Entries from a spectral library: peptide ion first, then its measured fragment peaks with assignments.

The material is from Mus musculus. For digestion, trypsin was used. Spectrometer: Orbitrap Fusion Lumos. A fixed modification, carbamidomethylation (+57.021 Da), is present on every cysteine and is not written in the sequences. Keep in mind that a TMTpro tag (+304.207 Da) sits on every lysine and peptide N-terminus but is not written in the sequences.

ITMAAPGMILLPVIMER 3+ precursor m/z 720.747
792.459 = 100 (b5); 744.406 = 92 (y6); 970.573 = 54 (y8); 946.533 = 46 (b7); 857.489 = 37 (y7);
650.386 = 32 (b3); 155.081 = 25 (int PG); 286.121 = 22 (int PGM); 1083.657 = 20 (y9); 418.298 = 19 (b1);
1077.573 = 18 (b8); 519.346 = 15 (b2); 1368.771 = 13 (y12); 371.210 = 12; 310.212 = 12 (int LPV);
175.119 = 12 (y1); 1271.718 = 11 (y11); 733.404 = 11; 197.128 = 10 (int PV); 399.206 = 9 (int PGMI);
548.285 = 8 (y4); 451.319 = 7; 169.133 = 7 (int PV-CO); 305.214 = 6 (whole tag); 727.380 = 6 (y6-NH3);
1214.697 = 6 (y10); 390.303 = 5 (a1); 632.375 = 5 (b3-H2O); 226.118 = 5 (int APG); 512.290 = 5 (int PGMIL);
501.335 = 5 (b2-H2O); 120.081 = 5; 548.372 = 5; 764.465 = 5 (a5); 693.427 = 5;
418.175 = 4 (y3-NH3); 647.354 = 4 (y5); 258.127 = 4; 889.512 = 4 (b6); 230.170 = 4;
435.202 = 4 (y3); 622.392 = 4 (a3); 846.487 = 4; 1049.578 = 4 (a8); 217.137 = 4 (int MI-CO);
531.259 = 3 (y4-NH3); 1190.657 = 3 (b9); 227.175 = 3 (int IL); 903.508 = 3; 484.295 = 3;
570.295 = 3 (int PVIME); 732.418 = 3; 441.251 = 3 (int PVIM); 372.707 = 3 (y6 2+); 199.180 = 3 (int IL-CO);
1032.551 = 3; 136.075 = 3; 452.258 = 3; 1103.587 = 2; 187.071 = 2;
245.131 = 2 (int MI); 423.296 = 2 (int LLPV); 211.144 = 2 (int LP); 791.458 = 2
Confidence in the match: 99%

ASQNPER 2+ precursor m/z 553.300
950.474 = 100; 948.468 = 89; 946.461 = 45; 175.119 = 35 (y1); 945.461 = 24;
705.386 = 21 (b4); 651.332 = 11; 933.451 = 11; 876.429 = 11; 384.188 = 10 (y3-NH3);
110.071 = 10; 230.170 = 9; 591.343 = 9 (b3); 401.215 = 8 (y3); 366.178 = 8;
321.209 = 8; 498.232 = 8 (y4-NH3); 463.285 = 7 (b2); 376.251 = 6 (b1); 239.095 = 5;
249.132 = 5; 158.092 = 5 (y1-NH3); 677.389 = 5 (a4); 354.231 = 5; 305.215 = 4 (whole tag);
227.102 = 4; 112.087 = 4 (R-NH3 immonium); 323.226 = 4; 932.451 = 4; 544.292 = 4 (parent-H2O 2+);
928.434 = 4; 356.071 = 4; 360.199 = 4; 684.323 = 3; 181.579 = 3;
515.258 = 3 (y4); 388.288 = 3; 853.676 = 3; 738.368 = 3; 730.349 = 3 (y6);
316.837 = 3; 519.300 = 3; 535.728 = 3; 157.108 = 3 (y1-H2O); 520.624 = 3;
221.084 = 3; 215.281 = 3; 461.032 = 3; 167.055 = 3; 692.456 = 3;
340.859 = 3; 719.353 = 3; 730.452 = 3; 112.050 = 3; 152.056 = 3;
217.050 = 2; 230.981 = 2; 195.431 = 2; 169.061 = 2; 197.547 = 2;
136.076 = 2; 125.813 = 2; 116.070 = 2; 110.113 = 2
Confidence in the match: 98%

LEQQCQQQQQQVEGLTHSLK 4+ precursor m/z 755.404
418.298 = 100 (b1); 547.340 = 97 (b2); 451.319 = 93 (y1); 675.398 = 81 (b3); 651.435 = 65 (y3);
803.457 = 64 (b4); 240.097 = 51; 788.494 = 49 (y4); 762.393 = 41; 305.214 = 39 (whole tag);
230.170 = 35; 889.540 = 34 (y5); 564.403 = 33 (y2); 1188.688 = 32 (y8); 257.124 = 32 (int QQ);
368.156 = 31; 1059.646 = 28 (y7); 239.113 = 27 (int TH); 110.071 = 27 (H immonium); 136.075 = 25;
351.129 = 24; 522.356 = 23; 323.224 = 23; 335.224 = 22; 926.461 = 21;
289.096 = 20 (int QC); 963.487 = 19 (b5); 1057.499 = 19; 564.367 = 17; 390.303 = 17 (a1);
385.182 = 16 (int QQQ); 388.287 = 16; 935.492 = 15 (a5); 175.118 = 15; 692.421 = 15;
1397.795 = 15 (y10-H2O); 634.336 = 14; 1170.678 = 14 (y8-H2O); 1287.758 = 13 (y9); 367.172 = 13;
925.457 = 13; 1091.545 = 12 (b6); 146.092 = 12; 1654.902 = 10 (y12-NH3); 775.462 = 10 (a4);
420.241 = 10; 178.064 = 10; 404.282 = 9; 272.069 = 9; 400.128 = 9;
519.345 = 9 (a2); 120.080 = 9; 496.214 = 9; 647.403 = 9 (a3); 212.102 = 8;
872.479 = 8; 195.087 = 8; 402.232 = 8; 348.256 = 7; 1415.819 = 7 (y10);
211.118 = 7 (int TH-CO); 262.136 = 7; 879.528 = 7; 232.176 = 7
Confidence in the match: 99%

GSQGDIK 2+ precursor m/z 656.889
1156.648 = 100; 749.374 = 65 (b5); 230.170 = 40; 451.319 = 34 (y1); 564.403 = 28 (y2);
362.235 = 19 (b1); 305.214 = 19 (whole tag); 577.326 = 15 (b3); 449.267 = 13 (b2); 736.452 = 11 (y4);
862.456 = 11 (b6); 232.176 = 10; 181.580 = 8; 634.348 = 8 (b4); 1139.633 = 8;
549.331 = 7 (a3); 1008.562 = 7; 1083.602 = 7; 951.540 = 6 (y6); 594.258 = 6;
296.200 = 6; 173.149 = 5; 175.118 = 4; 834.463 = 4 (a6); 466.293 = 4;
679.429 = 4 (y3); 388.287 = 4; 334.240 = 4 (a1); 864.512 = 4 (y5); 677.384 = 4;
1081.600 = 3; 158.092 = 3; 592.248 = 3; 477.865 = 3; 950.797 = 3;
110.071 = 3; 548.299 = 3; 1137.624 = 3; 260.196 = 3; 966.460 = 3;
647.233 = 3; 474.215 = 3; 720.737 = 3; 283.103 = 3; 410.284 = 3;
683.698 = 3; 419.257 = 3; 596.460 = 3; 732.349 = 2 (b5-NH3); 222.156 = 2;
481.282 = 2; 762.523 = 2; 461.912 = 2; 285.673 = 2; 197.079 = 2;
259.556 = 2; 161.938 = 2; 289.134 = 2; 170.500 = 2; 228.994 = 2;
147.113 = 2; 190.457 = 2; 177.279 = 2; 194.266 = 2
Confidence in the match: 99%